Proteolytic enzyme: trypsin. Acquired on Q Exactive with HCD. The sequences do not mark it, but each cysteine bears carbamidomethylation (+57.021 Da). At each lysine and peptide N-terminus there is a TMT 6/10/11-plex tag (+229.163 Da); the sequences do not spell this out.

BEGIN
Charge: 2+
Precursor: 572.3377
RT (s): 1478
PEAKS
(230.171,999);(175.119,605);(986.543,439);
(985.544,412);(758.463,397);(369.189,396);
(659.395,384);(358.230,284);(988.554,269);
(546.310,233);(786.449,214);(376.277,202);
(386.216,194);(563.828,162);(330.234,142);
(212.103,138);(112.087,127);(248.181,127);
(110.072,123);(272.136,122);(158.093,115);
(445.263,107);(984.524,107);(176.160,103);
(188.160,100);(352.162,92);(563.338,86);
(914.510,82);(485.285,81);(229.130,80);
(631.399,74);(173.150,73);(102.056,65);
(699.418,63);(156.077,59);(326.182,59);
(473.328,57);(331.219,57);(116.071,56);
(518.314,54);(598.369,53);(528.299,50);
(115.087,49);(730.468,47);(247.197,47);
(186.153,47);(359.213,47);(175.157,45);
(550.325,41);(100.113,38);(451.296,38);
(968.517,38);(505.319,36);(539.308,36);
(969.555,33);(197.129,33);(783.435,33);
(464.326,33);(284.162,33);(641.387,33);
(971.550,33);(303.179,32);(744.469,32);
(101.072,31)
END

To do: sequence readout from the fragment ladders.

Precursor m/z = 572.3377, charge = 2+, neutral mass = 1142.661 Da.

y ladder from the C-terminus, baseline water + proton = 19.018:
y1 175.119: +156.101 = R
y3 386.216: +211.097 = a gap that could be N + P
y4 485.285: +99.069 = V
y5 598.369: +113.084 = L/I
y6 699.418: +101.049 = T
y7 786.449: +87.031 = S
Last y ion to whole peptide (MH+): 357.22 = Q with the terminal +229.16

b ladder (N-terminus first), start = proton (1.007):
b1 358.230: +357.223 = Q with the terminal +229.16
b2 445.263: +87.033 = S
b3 546.310: +101.047 = T
b4 659.395: +113.085 = L/I
b5 758.463: +99.068 = V
b7 969.555: +211.092 = a gap that could be N + P
Going from the last b ion to the whole peptide (MH+ minus water): 156.10 = R

So far the sequence reads QSTLV[211.092 Da]R, with masses in place of the unread parts. L is written for L/I.

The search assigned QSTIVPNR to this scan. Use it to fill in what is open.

211.092 = PN (calculated 211.096)
Its calculated mass is 1142.661 Da, and the precursor gives 1142.661.

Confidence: secure
Fragment matches:
101.072 immonium Q
112.087 immonium R-NH3
158.093 y1-NH3
175.119 y1
197.129 int(VP)
212.103 int(PN)
230.171 whole tag
272.136 y2-NH3
330.234 a1
358.230 b1
369.189 y3-NH3
386.216 y3
445.263 b2
485.285 y4
518.314 a3
528.299 b3-H2O
546.310 b3
563.338 precursor-H2O++
563.828 precursor-NH3++
598.369 y5
631.399 a4
641.387 b4-H2O
659.395 b4
699.418 y6
730.468 a5
758.463 b5
786.449 y7
969.555 b7